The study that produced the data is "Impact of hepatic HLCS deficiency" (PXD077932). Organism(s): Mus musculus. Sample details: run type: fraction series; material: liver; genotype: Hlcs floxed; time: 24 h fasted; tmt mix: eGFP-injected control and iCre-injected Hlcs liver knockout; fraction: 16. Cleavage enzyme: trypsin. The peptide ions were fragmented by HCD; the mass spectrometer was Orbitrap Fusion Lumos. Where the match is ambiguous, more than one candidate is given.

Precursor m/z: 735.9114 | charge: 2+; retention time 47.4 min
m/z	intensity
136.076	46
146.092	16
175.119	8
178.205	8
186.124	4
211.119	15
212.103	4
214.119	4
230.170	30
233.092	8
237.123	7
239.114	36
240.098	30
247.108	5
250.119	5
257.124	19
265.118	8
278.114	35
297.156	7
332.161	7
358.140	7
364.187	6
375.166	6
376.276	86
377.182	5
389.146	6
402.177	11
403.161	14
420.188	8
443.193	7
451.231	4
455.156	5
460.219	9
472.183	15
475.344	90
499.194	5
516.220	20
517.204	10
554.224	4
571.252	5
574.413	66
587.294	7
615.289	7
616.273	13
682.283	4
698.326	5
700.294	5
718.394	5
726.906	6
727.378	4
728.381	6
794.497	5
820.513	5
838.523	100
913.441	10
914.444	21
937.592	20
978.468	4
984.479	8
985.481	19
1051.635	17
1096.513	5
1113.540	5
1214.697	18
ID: QQYNVTYVVK[+229.1629]
How sure: 0.99
Close rivals: none in contention
Monoisotopic mass: 1469.8081 Da | Explained intensity: 74% | Cleavages seen: 7 of 9 | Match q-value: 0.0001 | Organism: Mus musculus | Neutral mass: 1469.808 Da | Stretches of unproven order: T6-Y7
Peaks accounted for: 136.08 imm Y | 186.12 internal NV-28 | 214.12 internal NV | 230.17 cleaved tag | 237.12 internal TY-28 | 239.11 b2-18 | 240.10 b2-17 | 247.11 internal TY-18 | 250.12 internal YN-28 | 257.12 b2 | 265.12 internal TY | 278.11 internal YN | 364.19 internal VTY | 376.28 y1 | 377.18 internal YNV | 402.18 b3-18 | 403.16 b3-17 | 420.19 b3 | 475.34 y2 | 516.22 b4-18 | 517.20 b4-17 | 574.41 y3 | 615.29 b5-18 | 616.27 b5-17 | 726.91 parent-18^2 | 820.51 y5-18 | 838.52 y5 | 937.59 y6 | 978.47 b8-18 | 1051.64 y7 | 1214.70 y8